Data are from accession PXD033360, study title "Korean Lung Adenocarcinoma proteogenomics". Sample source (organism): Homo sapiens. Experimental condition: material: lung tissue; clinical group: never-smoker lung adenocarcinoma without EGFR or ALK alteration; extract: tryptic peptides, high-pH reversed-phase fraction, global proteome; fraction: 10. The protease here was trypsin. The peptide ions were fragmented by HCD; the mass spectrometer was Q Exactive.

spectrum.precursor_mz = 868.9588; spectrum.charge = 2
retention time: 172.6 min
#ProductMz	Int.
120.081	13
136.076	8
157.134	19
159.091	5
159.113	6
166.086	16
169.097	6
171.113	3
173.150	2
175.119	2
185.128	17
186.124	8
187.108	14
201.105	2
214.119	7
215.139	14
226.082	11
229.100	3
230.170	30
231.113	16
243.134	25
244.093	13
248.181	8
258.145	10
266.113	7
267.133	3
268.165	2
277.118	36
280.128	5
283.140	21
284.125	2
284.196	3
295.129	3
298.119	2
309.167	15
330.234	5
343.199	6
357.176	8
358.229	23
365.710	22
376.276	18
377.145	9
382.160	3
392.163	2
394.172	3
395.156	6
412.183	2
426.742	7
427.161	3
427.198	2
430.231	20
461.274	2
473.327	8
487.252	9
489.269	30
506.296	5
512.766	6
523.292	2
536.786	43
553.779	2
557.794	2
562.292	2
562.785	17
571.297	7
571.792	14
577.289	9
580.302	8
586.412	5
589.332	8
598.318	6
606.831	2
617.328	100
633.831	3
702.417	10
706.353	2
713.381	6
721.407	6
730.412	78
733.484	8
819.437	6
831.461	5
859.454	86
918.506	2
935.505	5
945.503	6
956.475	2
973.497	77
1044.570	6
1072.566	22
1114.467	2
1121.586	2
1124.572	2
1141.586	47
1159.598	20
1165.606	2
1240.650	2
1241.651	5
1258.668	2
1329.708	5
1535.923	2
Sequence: [TMT6plex]-QMQLENVSVALEF (confidence 0.99)
Molecular formula: C74[13C]4H126N17[15N]O24S | Mass error: +0.7 ppm | Share of listed intensity explained: 67% | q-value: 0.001 | Precursor neutral mass: 1735.903 Da | Termini: one end was not made by the enzyme | Order not shown by the fragments: none
What each peak is:
166.086	y1
295.129	y2
358.229	b1
489.269	b2
617.328	b3
730.412	b4
859.454	b5
973.497	b6
1072.566	b7
1159.598	b8
1258.668	b9
1329.708	b10
277.118	y2-H2O
713.381	b4-NH3
956.475	b6-NH3
1141.586	b8-H2O
1240.650	b9-H2O
1241.651	b9-NH3
330.234	a1
461.274	a2
589.332	a3
702.417	a4
831.461	a5
945.503	a6
1044.570	a7
157.134	int(AL-CO)
159.113	int(VS-CO)
169.097	int(VS-H2O)
171.113	int(VA)
185.128	int(AL)
186.124	int(NV-CO)
187.108	int(VS)
214.119	int(NV)
215.139	int(LE-CO)
226.082	int(EN-H2O)
243.134	int(LE)
244.093	int(EN)
258.145	int(SVA)
284.196	int(VAL)
357.176	int(LEN)
120.081	imm. F
230.170	tag ion